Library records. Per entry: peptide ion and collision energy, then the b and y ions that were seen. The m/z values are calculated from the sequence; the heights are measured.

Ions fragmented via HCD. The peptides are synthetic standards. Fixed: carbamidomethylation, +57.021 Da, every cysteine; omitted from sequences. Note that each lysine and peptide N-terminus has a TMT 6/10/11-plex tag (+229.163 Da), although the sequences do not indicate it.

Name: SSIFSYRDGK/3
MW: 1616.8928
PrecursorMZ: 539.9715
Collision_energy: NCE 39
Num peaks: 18
317.202 16 b(1)
352.716 4 y(4)²⁺
376.276 20 y(1)
404.234 38 b(2)
433.297 100 y(2)
434.248 5 y(5)²⁺
477.764 7 y(6)²⁺
517.318 82 b(3)
535.795 16 b(7)²⁺
548.324 79 y(3)
551.298 9 y(7)²⁺
593.309 26 b(8)²⁺
607.840 9 y(8)²⁺
651.356 13 y(9)²⁺
664.387 45 b(4)
751.419 37 b(5)
914.482 5 b(6)
954.521 4 y(6)

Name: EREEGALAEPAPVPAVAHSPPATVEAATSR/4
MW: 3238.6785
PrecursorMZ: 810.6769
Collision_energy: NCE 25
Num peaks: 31
505.273 4 y(5)
507.775 4 b(7)²⁺
543.293 11 b(8)²⁺
550.291 59 y(11)²⁺
593.807 7 y(12)²⁺
607.814 63 b(9)²⁺
656.341 7 b(10)²⁺
662.336 11 y(13)²⁺
676.029 15 y(21)³⁺
685.367 30 b(18)³⁺
691.859 33 b(11)²⁺
697.855 4 y(14)²⁺
714.378 100 b(19)³⁺
746.729 4 b(20)³⁺
747.389 4 y(15)²⁺
789.920 44 b(13)²⁺
831.434 19 y(17)²⁺
873.965 15 b(15)²⁺
923.499 15 b(16)²⁺
929.495 15 y(19)²⁺
959.018 33 b(17)²⁺
1002.521 11 y(10)
1013.539 26 y(21)²⁺
1014.542 11 b(7)
1027.547 4 b(18)²⁺
1071.063 15 b(19)²⁺
1085.579 7 b(8)
1099.574 63 y(11)
1186.606 22 y(12)
1214.621 11 b(9)
1323.665 4 y(13)

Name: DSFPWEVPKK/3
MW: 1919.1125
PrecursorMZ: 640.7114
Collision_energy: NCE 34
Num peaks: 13
345.197 18 b(1)
376.276 18 y(1)
415.797 100 y(3)²⁺
432.229 18 b(2)
465.331 64 y(4)²⁺
529.852 9 y(5)²⁺
579.298 73 b(3)
671.418 73 y(7)²⁺
788.469 18 y(9)²⁺
830.586 55 y(3)
862.430 18 b(5)
991.472 36 b(6)
1090.541 9 b(7)

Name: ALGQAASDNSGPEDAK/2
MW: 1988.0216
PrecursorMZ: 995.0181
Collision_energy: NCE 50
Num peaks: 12
301.207 100 b(1)
376.276 16 y(1)
414.291 34 b(2)
447.313 25 y(2)
471.313 37 b(3)
562.340 4 y(3)
599.371 39 b(4)
670.409 11 b(5)
741.446 3 b(6)
788.435 2 y(5)
845.457 1 y(6)
943.505 2 b(8)

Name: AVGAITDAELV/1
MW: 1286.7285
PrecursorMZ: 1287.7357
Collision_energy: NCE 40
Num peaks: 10
231.170 1 y(2)
301.207 100 b(1)
400.276 49 b(2)
457.297 95 b(3)
528.334 83 b(4)
641.418 16 b(5)
742.466 4 b(6)
857.493 27 b(7)
928.530 4 b(8)
1057.573 2 b(9)

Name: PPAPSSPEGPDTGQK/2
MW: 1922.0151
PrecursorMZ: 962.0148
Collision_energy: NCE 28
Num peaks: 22
327.223 10 b(1)
376.276 42 y(1)
424.276 2 b(2)
495.313 100 b(3)
504.334 10 y(2)
561.356 21 y(3)
592.366 2 b(4)
662.403 99 y(4)
679.398 13 b(5)
714.862 3 y(12)²⁺
766.430 32 b(6)
777.430 2 y(5)
874.483 11 y(6)
931.505 49 y(7)
992.525 32 b(8)
1049.547 5 b(9)
1157.600 22 y(9)
1244.632 5 y(10)
1261.626 26 b(11)
1362.674 2 b(12)
1428.717 18 y(12)
1547.754 2 b(14)